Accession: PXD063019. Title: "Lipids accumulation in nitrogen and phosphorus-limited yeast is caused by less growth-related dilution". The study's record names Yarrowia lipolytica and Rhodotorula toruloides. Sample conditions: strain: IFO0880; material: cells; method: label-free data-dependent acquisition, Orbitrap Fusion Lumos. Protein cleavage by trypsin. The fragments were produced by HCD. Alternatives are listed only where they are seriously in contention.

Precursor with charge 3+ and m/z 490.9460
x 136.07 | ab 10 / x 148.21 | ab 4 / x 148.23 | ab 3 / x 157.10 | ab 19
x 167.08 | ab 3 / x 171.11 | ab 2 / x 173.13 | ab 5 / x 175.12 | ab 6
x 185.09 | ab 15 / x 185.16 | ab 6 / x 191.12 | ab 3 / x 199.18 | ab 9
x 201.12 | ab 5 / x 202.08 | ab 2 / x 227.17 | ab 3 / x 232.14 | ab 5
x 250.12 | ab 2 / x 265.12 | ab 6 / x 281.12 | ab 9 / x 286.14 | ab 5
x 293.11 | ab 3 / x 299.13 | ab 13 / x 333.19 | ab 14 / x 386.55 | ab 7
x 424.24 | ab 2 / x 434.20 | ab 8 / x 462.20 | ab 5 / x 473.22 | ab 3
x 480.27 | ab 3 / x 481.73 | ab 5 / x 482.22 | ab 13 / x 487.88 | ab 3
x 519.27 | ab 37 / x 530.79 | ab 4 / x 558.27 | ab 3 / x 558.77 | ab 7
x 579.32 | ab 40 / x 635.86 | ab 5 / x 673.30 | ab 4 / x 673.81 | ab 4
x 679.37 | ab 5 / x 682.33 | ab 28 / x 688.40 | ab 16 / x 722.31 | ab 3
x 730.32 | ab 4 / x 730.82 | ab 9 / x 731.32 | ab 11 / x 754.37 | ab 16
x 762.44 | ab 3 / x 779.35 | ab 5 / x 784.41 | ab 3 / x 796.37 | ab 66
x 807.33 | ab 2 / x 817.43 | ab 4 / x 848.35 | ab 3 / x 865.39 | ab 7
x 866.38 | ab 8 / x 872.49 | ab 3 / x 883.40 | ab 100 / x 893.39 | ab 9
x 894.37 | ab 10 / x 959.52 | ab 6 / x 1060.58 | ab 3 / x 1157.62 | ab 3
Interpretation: ISLPTSSGPQSLRK [90%]
Chemical formula: C63H111N19O21
Intensity explained: 14%
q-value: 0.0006
Stretches of unproven order: S7-K14
Peak annotations: 173.13 -> a2; 201.12 -> b2; 386.55 -> y11^3+; 424.24 -> y12^3+; 480.27 -> y9^2+; 530.79 -> y10^2+; 579.32 -> y11^2+; 635.86 -> y12^2+; 679.37 -> y13^2+; 872.49 -> y8; 959.52 -> y9; 1060.58 -> y10; 1157.62 -> y11